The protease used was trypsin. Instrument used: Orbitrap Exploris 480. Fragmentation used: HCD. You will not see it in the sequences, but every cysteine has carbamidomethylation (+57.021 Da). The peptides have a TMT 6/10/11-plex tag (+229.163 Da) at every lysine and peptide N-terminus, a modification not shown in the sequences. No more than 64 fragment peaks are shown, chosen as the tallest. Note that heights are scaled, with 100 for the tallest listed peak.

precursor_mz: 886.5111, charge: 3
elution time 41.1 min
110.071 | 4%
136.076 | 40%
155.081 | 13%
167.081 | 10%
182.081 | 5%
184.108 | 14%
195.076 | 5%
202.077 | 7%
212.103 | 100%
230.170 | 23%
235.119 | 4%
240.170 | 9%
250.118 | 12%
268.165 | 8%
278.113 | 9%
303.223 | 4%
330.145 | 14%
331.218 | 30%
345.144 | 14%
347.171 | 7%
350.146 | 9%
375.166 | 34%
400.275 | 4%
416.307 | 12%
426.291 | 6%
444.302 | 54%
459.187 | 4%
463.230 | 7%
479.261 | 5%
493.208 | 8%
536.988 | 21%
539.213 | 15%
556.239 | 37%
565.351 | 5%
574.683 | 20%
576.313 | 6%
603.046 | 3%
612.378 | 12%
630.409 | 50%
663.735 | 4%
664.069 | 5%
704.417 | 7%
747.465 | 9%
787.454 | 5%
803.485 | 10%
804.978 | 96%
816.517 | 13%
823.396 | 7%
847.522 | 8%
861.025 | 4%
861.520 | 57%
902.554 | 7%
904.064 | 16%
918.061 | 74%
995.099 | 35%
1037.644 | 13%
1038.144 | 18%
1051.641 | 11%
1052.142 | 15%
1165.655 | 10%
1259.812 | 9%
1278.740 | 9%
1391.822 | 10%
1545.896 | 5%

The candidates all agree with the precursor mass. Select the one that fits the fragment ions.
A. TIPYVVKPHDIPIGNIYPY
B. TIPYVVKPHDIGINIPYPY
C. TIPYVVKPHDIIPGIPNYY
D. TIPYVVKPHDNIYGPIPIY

C. b and y ions with a match: 13 for A, 11 for B, 18 for C and 10 for D.

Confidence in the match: confident
Matched peaks:
PN internal	212.103
b10(2+)	804.978
b12(2+)	918.061
b11(2+)	861.520
b2	444.302
b7(2+)	630.409
imm Y	136.076
y4	556.239
b14(2+)	995.099
PNY internal	375.166
b1	331.218
whole tag	230.170
b15(2+) M+1	1052.142
y4-17	539.213
y2	345.144
PN-28 internal	184.108
PYVVK internal	816.517
PG internal	155.081
NY-28 internal	250.118
a2	416.307
b15(2+)	1051.641
b5	803.485
PHD internal	350.146
NY internal	278.113
b9(2+)	747.465
b7	1259.812
IPG internal	268.165
b6	902.554
b4	704.417
PHDI internal	463.230
y7	823.396
PHDII internal	576.313
b2-18	426.291
HDII internal	479.261
y1	182.081
imm H	110.071
PH internal	235.119
a1	303.223
y3	459.187